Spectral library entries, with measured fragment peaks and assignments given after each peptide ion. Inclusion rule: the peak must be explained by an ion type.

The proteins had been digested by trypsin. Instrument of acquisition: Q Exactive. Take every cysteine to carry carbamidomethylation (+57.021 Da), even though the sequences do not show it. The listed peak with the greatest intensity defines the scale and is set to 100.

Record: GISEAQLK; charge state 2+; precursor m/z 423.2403
pic 101.0711 / 4 [imm Q]
pic 129.1026 / 7 [y1-H2O]
pic 130.0864 / 4 [y1-NH3]
pic 143.1180 / 100 [a2]
pic 147.1132 / 7 [y1]
pic 171.1128 / 12 [b2]
pic 189.0874 / 8 [internal-SE-CO]
pic 199.0718 / 1 [internal-SE-H2O]
pic 200.1035 / 10 [internal-AQ]
pic 217.0820 / 20 [internal-SE]
pic 260.1964 / 9 [y2]
pic 288.1193 / 8 [internal-SEA]
pic 311.1367 / 2 [internal-EAQ-H2O]
pic 329.1459 / 2 [internal-EAQ]
pic 370.2471 / 1 [y3-H2O]
pic 371.2289 / 6 [y3-NH3]
pic 388.2555 / 2 [y3]
pic 416.1777 / 9 [internal-SEAQ]
pic 459.2929 / 11 [y4]
pic 588.3298 / 2 [y5]
pic 675.3679 / 27 [y6]
P(correct): 99%

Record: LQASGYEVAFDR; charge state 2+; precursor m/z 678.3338
pic 120.0811 / 12 [imm F]
pic 136.0760 / 81 [imm Y]
pic 175.1192 / 100 [y1]
pic 225.1228 / 19 [b2-NH3]
pic 242.1501 / 42 [b2]
pic 313.1871 / 15 [b3]
pic 508.2540 / 16 [y4]
pic 607.3188 / 16 [y5]
pic 736.3608 / 9 [y6]
pic 956.4369 / 23 [y8]
pic 1043.4686 / 42 [y9]
pic 1114.5187 / 86 [y10]
P(correct): 99%

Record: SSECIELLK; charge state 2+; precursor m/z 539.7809
pic 84.0452 / 23 [imm E-H2O]
pic 84.0816 / 26 [imm K-NH3]
pic 86.0971 / 100 [imm L/I]
pic 102.0554 / 62 [imm E]
pic 129.1027 / 27 [y1-H2O]
pic 130.0868 / 25 [y1-NH3]
pic 133.0434 / 13 [imm C(cam)]
pic 147.0766 / 58 [a2]
pic 147.1131 / 44 [y1]
pic 157.0610 / 21 [b2-H2O]
pic 175.0717 / 32 [b2]
pic 243.1344 / 23 [internal-IE]
pic 246.1276 / 14 [internal-CI-CO]
pic 260.1974 / 34 [y2]
pic 274.1224 / 15 [internal-CI]
pic 286.1041 / 17 [b3-H2O]
pic 356.2184 / 20 [internal-IEL]
pic 373.2814 / 29 [y3]
pic 385.1544 / 16 [internal-ECI-H2O]
pic 403.1654 / 47 [internal-ECI]
pic 502.3242 / 46 [y4]
pic 516.2491 / 23 [internal-CIEL]
pic 615.4081 / 44 [y5]
pic 775.4385 / 69 [y6]
pic 886.4683 / 16 [y7-H2O]
pic 904.4836 / 35 [y7]
P(correct): 90%

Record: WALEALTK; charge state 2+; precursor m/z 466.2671
pic 129.1027 / 19 [y1-H2O]
pic 130.0865 / 11 [y1-NH3]
pic 147.1131 / 20 [y1]
pic 157.1338 / 10 [internal-AL-CO]
pic 159.0918 / 100 [imm W]
pic 185.1287 / 17 [internal-AL]
pic 197.1290 / 4 [internal-LT-H2O]
pic 201.0874 / 8 [internal-EA]
pic 215.1395 / 8 [internal-LT]
pic 230.1289 / 18 [a2]
pic 230.1505 / 5 [y2-H2O]
pic 243.1341 / 12 [internal-LE]
pic 248.1608 / 30 [y2]
pic 258.1236 / 8 [b2]
pic 314.1719 / 36 [internal-ALE]
pic 361.2449 / 12 [y3]
pic 385.2088 / 16 [internal-ALEA]
pic 432.2836 / 21 [y4]
pic 543.3137 / 7 [y5-H2O]
pic 561.3246 / 13 [y5]
pic 674.4095 / 23 [y6]
pic 745.4481 / 29 [y7]
P(correct): 99%